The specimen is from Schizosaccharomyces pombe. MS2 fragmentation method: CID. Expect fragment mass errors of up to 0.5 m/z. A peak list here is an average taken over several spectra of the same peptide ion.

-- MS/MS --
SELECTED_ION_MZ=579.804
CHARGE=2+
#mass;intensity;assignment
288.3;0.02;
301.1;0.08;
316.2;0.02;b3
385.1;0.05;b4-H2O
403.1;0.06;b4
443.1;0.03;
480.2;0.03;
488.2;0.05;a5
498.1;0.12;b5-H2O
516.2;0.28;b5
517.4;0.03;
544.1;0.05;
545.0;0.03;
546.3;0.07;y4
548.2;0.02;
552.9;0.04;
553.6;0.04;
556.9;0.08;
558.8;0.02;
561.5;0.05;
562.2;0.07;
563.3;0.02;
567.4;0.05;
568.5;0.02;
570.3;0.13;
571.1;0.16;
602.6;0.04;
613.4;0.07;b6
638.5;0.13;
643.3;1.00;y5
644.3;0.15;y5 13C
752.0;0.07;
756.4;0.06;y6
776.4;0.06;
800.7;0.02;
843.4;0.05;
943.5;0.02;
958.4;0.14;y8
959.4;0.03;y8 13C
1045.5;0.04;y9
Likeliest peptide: ISDSLPEELR [very high, 99%]
Mods: none
Molecular formula: C49H83N13O19
Theoretical neutral mass: 1157.5928 Da
Protein: Nuclear cap-binding protein subunit 1 (cbc1, O14253)
Position in protein: 493-502
Protein's organism: Schizosaccharomyces pombe